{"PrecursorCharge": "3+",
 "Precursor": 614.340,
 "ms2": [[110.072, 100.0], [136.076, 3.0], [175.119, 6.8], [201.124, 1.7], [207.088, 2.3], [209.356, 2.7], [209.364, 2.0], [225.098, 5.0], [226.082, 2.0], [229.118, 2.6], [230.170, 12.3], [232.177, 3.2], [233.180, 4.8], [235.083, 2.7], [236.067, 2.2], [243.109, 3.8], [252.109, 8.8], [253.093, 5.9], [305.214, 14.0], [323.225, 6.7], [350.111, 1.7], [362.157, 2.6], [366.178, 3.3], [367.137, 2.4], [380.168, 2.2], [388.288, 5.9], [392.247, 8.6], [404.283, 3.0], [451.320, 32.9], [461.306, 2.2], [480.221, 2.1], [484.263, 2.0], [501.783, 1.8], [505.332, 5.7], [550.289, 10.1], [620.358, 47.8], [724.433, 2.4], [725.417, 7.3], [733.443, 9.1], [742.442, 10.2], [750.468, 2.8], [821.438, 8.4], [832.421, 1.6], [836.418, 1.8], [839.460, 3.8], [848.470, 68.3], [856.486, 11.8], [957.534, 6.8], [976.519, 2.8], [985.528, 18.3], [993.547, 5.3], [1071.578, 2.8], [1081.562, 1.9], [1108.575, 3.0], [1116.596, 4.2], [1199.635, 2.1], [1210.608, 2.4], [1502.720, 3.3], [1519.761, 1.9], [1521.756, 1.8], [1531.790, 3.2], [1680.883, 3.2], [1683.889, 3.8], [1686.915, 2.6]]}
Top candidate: [TMTpro]-SLDIDHNQYK[TMTpro]
Estimated probability: 99%
Chemical formula: C69[13C]14H131N17[15N]4O25
Calculated mass: 1839.9976 Da
Bonds covered: 8 of 9
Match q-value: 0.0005
Observed mass: 1839.998 Da
Assigned peaks:
451.320 y1+
742.442 y3+
856.486 y4+
993.547 y5+
1108.575 y6+
392.247 b1+
505.332 b2+
620.358 b3+
733.443 b4+
848.470 b5+
985.528 b6+
550.289 b7++
724.433 y3-H2O+
725.417 y3-NH3+
839.460 y4-NH3+
976.519 y5-NH3+
484.263 b6-H2O++
1081.562 b7-H2O+
1210.608 b8-NH3+
957.534 a6+
201.124 internal-LD-CO
225.098 internal-DH-CO
229.118 internal-LD
243.109 internal-NQ
252.109 internal-HN
253.093 internal-DH
366.178 internal-IDH
367.137 internal-DHN
380.168 internal-HNQ
480.221 internal-IDHN
110.072 imm(H)
136.076 imm(Y)
305.214 tag ion

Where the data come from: Sampled organism(s): Homo sapiens. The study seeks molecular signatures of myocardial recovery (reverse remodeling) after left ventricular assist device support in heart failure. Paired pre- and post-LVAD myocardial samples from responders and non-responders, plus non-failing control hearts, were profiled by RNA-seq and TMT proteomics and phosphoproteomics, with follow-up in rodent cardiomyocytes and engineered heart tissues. enzyme=trypsin. The instrument used was Q Exactive HF-X. Charge deconvolution was applied to those fragments whose charge was readable.